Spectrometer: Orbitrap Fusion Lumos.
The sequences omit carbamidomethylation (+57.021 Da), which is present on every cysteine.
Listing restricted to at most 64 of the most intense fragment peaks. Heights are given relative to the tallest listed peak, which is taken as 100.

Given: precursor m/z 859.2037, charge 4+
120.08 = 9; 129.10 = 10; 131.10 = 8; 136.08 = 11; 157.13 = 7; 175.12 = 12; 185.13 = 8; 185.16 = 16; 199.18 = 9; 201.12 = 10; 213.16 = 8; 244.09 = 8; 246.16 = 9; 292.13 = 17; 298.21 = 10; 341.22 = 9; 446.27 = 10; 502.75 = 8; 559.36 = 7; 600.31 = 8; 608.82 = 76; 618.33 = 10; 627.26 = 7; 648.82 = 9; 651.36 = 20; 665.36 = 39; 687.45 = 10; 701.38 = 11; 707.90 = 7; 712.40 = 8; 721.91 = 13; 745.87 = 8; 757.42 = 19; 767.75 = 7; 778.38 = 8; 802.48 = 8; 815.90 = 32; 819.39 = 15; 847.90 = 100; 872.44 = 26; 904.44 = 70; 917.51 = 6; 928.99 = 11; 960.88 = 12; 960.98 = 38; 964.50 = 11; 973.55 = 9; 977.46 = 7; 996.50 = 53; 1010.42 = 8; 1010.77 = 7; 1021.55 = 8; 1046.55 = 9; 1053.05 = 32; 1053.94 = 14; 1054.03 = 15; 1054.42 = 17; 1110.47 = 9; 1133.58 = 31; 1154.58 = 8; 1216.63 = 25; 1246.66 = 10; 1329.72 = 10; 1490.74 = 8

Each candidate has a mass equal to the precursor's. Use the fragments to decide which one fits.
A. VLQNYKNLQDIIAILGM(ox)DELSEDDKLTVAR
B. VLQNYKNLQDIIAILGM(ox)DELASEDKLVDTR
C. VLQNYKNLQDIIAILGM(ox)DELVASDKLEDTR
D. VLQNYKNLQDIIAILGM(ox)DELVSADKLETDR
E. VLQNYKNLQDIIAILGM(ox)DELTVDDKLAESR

Choice A, VLQNYKNLQDIIAILGM(ox)DELSEDDKLTVAR.

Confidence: confident, 99%
Ion assignments: 175.12 = y1; 246.16 = y2; 446.27 = y4; 559.36 = y5; 687.45 = y6; 802.48 = y7; 917.51 = y8; 1046.55 = y9; 1133.58 = y10; 1246.66 = y11; 1490.74 = y13; 745.87 = y13++; 819.39 = y14++; 847.90 = y15++; 904.44 = y16++; 960.98 = y17++; 996.50 = y18++; 1053.05 = y19++; 213.16 = b2; 341.22 = b3; 618.33 = b5; 973.55 = b8; 1216.63 = b10; 608.82 = b10++; 1329.72 = b11; 665.36 = b11++; 721.91 = b12++; 757.42 = b13++; 815.90 = y15-CH4SO++; 872.44 = y16-CH4SO++; 928.99 = y17-CH4SO++; 964.50 = y18-CH4SO++; 600.31 = b5-H2O; 185.16 = a2; 157.13 = int IA-CO; 185.13 = int IA; 201.12 = int LS; 244.09 = int QD; 298.21 = int IIA; 136.08 = immonium Y